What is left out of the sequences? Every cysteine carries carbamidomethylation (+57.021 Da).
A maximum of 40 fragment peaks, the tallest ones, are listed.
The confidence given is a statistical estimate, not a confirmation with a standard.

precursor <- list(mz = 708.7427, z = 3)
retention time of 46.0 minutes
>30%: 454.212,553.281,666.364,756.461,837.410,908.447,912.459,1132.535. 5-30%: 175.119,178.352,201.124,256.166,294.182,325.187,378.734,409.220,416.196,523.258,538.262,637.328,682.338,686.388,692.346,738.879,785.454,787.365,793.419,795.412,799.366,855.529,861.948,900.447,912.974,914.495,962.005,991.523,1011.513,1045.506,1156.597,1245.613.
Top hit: KMVDVLVEQNIVPGIKVDK
Confidence: 0.90
Mods: none | Molecular formula: C95H166N24O28S | Matched intensity: 17% | Backbone bonds with an ion: 6 of 18 | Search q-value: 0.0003 | Precursor neutral mass: 2123.206 Da
Marked peaks: y7²⁺ 378.73, b6 686.39, y7 756.46, b7 785.45, y8 855.53, b8 914.50, b10 1156.60

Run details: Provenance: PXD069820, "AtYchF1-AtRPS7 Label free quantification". The origin of the sample is Arabidopsis thaliana. Recorded for this sample: material: whole seedlings; time: 11 days old. Peptides were produced with trypsin as the protease. How were the spectra acquired? On Orbitrap Fusion Lumos, using HCD.